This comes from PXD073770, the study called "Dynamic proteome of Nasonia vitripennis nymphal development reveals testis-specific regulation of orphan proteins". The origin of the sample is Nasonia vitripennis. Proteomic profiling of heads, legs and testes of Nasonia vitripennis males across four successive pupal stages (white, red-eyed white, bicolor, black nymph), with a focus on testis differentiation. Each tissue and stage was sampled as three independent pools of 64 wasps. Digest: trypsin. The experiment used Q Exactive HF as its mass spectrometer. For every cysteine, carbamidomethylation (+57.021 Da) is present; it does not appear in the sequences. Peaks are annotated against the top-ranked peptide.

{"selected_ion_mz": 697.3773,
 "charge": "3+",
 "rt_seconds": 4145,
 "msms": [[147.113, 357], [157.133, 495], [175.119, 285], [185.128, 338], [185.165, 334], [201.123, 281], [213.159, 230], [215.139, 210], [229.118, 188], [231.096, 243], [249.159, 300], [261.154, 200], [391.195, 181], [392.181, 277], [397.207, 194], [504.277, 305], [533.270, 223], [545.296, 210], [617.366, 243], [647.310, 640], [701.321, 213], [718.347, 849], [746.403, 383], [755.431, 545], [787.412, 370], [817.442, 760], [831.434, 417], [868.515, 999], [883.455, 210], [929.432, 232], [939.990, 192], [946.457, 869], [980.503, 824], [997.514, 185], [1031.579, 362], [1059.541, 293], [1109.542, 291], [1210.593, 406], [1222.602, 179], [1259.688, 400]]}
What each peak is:
| m/z | ion |
|---|---|
| 147.113 | y1 |
| 261.154 | y2 |
| 533.270 | y5 |
| 647.310 | y6 |
| 718.347 | y7 |
| 831.434 | y8 |
| 946.457 | y9 |
| 1059.541 | y10 |
| 1222.602 | y11 |
| 545.296 | b5 |
| 755.431 | b7 |
| 868.515 | b8 |
| 1031.579 | b9 |
| 1259.688 | b11 |
| 701.321 | y7-NH3 |
| 929.432 | y9-NH3 |
| 201.123 | int. VE-CO |
| 229.118 | int. VE |
| 231.096 | int. ET |
| 392.181 | int. YLD |
Candidates:
* SKVETPIIYLDLANSNANK (confidence 99%)
Modified residues: none
Error: +2.2 ppm
Share of listed intensity explained: 54%
Cleavages seen: 11 of 18
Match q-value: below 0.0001
Taxon: Nasonia vitripennis
Neutral mass: 2089.110 Da
Order not shown by the fragments: S1-T5, P6-I7, S15-A17
Likely interfering peptide: ALTEYAEIIESR/2 at m/z 697.86, with y1 175.119, b2 185.128, y3 391.195, y4 504.277, y5 617.366, y6 746.403, y7 817.442, y8 980.503, y9 1109.542, y10 1210.593